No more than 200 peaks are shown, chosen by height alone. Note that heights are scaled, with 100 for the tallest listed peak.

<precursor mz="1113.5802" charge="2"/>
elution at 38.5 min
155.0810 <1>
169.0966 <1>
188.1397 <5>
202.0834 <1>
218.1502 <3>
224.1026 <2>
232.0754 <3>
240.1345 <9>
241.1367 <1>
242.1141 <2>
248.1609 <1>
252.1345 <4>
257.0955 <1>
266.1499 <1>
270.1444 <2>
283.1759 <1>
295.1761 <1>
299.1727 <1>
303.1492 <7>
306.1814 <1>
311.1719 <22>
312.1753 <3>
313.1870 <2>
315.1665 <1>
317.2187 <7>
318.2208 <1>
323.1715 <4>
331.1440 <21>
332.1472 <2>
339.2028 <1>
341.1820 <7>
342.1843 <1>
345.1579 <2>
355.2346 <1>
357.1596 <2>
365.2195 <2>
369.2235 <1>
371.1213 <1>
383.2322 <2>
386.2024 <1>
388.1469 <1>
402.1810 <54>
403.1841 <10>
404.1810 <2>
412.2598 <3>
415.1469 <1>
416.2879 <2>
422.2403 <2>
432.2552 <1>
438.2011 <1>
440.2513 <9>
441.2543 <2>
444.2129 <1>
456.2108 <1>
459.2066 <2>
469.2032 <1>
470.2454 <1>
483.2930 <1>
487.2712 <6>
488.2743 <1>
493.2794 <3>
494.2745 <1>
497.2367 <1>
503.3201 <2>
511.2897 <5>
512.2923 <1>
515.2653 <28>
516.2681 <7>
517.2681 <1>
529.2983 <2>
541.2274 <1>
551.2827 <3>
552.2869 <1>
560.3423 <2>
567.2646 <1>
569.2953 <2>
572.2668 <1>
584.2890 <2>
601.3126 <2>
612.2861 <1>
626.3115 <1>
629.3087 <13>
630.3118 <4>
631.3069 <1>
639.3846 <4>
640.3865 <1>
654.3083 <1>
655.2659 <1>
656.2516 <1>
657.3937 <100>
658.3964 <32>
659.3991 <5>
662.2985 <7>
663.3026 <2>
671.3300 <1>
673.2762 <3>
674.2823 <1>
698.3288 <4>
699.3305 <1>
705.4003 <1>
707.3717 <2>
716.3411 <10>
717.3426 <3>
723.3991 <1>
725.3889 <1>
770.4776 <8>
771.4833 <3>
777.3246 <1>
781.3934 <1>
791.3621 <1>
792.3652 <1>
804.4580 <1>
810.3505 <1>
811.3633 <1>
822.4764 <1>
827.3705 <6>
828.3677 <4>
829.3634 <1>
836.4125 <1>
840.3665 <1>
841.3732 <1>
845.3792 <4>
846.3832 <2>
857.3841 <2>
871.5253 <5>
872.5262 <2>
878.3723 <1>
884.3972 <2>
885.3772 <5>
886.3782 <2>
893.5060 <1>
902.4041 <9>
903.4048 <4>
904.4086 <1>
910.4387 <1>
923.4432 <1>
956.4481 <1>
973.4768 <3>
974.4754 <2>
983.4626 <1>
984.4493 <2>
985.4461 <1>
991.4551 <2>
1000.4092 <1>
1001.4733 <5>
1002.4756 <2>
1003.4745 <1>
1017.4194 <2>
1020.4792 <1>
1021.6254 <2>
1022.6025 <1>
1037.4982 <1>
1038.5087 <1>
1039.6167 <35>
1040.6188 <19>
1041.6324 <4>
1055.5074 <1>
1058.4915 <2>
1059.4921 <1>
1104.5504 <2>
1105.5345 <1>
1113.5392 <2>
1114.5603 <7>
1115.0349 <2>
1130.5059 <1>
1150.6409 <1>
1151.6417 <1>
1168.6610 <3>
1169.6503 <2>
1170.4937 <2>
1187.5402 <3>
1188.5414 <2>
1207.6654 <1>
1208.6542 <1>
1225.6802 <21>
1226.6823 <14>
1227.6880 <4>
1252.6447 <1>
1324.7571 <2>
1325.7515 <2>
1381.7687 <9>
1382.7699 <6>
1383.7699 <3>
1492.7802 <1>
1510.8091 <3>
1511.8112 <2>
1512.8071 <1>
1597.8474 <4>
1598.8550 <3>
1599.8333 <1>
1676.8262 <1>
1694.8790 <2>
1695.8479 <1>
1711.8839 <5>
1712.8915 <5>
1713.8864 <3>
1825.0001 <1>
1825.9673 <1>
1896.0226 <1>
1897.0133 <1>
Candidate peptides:
  (cam)-IC(cam)AINSEGVGEPATIPGSVVAK (90%)
Elemental formula: C95H160N26O33S
Theoretical neutral mass: 2225.1362 Da
Error: +4.3 ppm
Precursor neutral mass: 2225.146 Da
Fragment matches:
218.1502: y2
317.2187: y3
416.2879: y4
503.3201: y5
560.3423: y6
657.3937: y7
770.4776: y8
871.5253: y9
1039.6167: y11
1168.6610: y12
1225.6802: y13
1324.7571: y14
1381.7687: y15
1510.8091: y16
1597.8474: y17
1711.8839: y18
1896.0226: y20
331.1440: b2
402.1810: b3
515.2653: b4
629.3087: b5
716.3411: b6
845.3792: b7
902.4041: b8
1001.4733: b9
1058.4915: b10
1187.5402: b11
639.3846: y7-H2O
1150.6409: y12-H2O
1151.6417: y12-NH3
1207.6654: y13-H2O
1208.6542: y13-NH3
612.2861: b5-NH3
698.3288: b6-H2O
827.3705: b7-H2O
884.3972: b8-H2O
885.3772: b8-NH3
983.4626: b9-H2O
984.4493: b9-NH3
303.1492: a2
487.2712: a4
601.3126: a5
973.4768: a9
155.0810: int(PG)
169.0966: int(PA)
202.0834: int(NS)
224.1026: int(PGS-H2O)
232.0754: int(C(cam)A)
242.1141: int(PGS)
252.1345: int(PAT-H2O)
270.1444: int(PAT)
299.1727: int(AIN)
315.1665: int(INS)
341.1820: int(PGSV)
345.1579: int(C(cam)AI)
383.2322: int(PATI)
386.2024: int(AINS)
388.1469: int(NSEG)
440.2513: int(PGSVV)
444.2129: int(INSE)
511.2897: int(PGSVVA)
318.2208: y3 iso1
332.1472: b2 iso1
342.1843: int(PGSV) iso1
403.1841: b3 iso1
441.2543: int(PGSVV) iso1
488.2743: a4 iso1
512.2923: int(PGSVVA) iso1
516.2681: b4 iso1
517.2681: b4 iso2
630.3118: b5 iso1
640.3865: y7-H2O iso1
658.3964: y7 iso1
659.3991: y7 iso2
699.3305: b6-H2O iso1
717.3426: b6 iso1
771.4833: y8 iso1
828.3677: b7-H2O iso1
829.3634: b7-H2O iso2
846.3832: b7 iso1
872.5262: y9 iso1
886.3782: b8-NH3 iso1
903.4048: b8 iso1
904.4086: b8 iso2
974.4754: a9 iso1
985.4461: b9-NH3 iso1
1002.4756: b9 iso1
1003.4745: b9 iso2
1040.6188: y11 iso1
1059.4921: b10 iso1
1188.5414: b11 iso1
1226.6823: y13 iso1
1227.6880: y13 iso2
1325.7515: y14 iso1
1382.7699: y15 iso1
1383.7699: y15 iso2
1511.8112: y16 iso1
1512.8071: y16 iso2
1598.8550: y17 iso1
1712.8915: y18 iso1
1713.8864: y18 iso2
1897.0133: y20 iso1

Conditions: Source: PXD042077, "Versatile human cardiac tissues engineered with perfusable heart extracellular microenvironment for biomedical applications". Sample organism: Sus scrofa domesticus. Experimental condition: material: decellularized heart extracellular matrix hydrogel. Digest: trypsin. Run on Q Exactive HF, fragmented with HCD.